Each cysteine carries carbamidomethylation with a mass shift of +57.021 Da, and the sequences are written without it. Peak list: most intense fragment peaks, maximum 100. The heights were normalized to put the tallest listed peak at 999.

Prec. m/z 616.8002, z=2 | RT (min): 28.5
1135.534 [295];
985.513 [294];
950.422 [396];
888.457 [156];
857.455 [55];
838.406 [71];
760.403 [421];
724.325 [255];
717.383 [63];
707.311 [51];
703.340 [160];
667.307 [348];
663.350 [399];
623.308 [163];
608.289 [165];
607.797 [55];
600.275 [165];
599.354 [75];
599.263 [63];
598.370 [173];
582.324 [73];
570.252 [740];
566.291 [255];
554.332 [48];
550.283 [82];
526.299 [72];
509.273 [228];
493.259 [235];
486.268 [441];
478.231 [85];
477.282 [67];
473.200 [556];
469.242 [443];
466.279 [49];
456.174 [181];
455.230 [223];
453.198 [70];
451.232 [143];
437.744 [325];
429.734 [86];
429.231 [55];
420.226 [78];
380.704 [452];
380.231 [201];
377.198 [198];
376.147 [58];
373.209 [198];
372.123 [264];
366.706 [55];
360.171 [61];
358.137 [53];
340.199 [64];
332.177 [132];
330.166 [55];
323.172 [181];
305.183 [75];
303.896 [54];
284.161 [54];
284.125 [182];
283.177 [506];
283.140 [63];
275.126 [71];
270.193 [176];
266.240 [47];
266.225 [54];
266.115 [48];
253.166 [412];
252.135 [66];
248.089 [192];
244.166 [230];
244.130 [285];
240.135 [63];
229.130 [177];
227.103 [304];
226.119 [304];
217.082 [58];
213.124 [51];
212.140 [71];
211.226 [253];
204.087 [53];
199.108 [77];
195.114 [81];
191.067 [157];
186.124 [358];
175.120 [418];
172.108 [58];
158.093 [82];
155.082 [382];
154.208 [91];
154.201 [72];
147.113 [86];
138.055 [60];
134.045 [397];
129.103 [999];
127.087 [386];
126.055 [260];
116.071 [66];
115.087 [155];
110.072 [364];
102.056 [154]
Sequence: PGKPEGPPPQGGN[+0.9840] [99%]
Chemical formula: C53H81N15O19; Explained intensity: 52%; Bond coverage: 12 of 12; Measured neutral mass: 1231.586 Da
Identified fragments: {"y6": 570.25, "y5": 473.20, "b3": 283.18, "b8++": 380.70, "b8": 760.40, "b7": 663.35, "y1": 134.05, "y10": 950.42, "a2": 127.09, "b2": 155.08, "int. GK": 186.12, "y7": 667.31, "int. PE": 227.10, "int. PQ": 226.12, "y12": 1135.53, "b10": 985.51, "b6": 566.29, "y8": 724.33, "b10++": 493.26, "b5": 509.27, "b4": 380.23, "y3": 248.09, "int. PEG": 284.13, "y5-NH3": 456.17, "b7-H2O++": 323.17, "precursor-NH3++": 608.29, "y2": 191.07, "imm E": 102.06, "b7++": 332.18, "int. PEGPP": 478.23, "b12++": 550.28, "int. PP": 195.11, "b9-H2O++": 420.23, "int. PE-CO": 199.11, "int. GPP": 252.14, "int. PQG": 283.14, "y4": 376.15, "precursor-H2O++": 607.80, "b9": 857.46, "b9++": 429.23, "y4-H2O": 358.14, "int. PEG-H2O": 266.12}

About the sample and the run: The sample material stems from Homo sapiens. Fragmentation mode: HCD.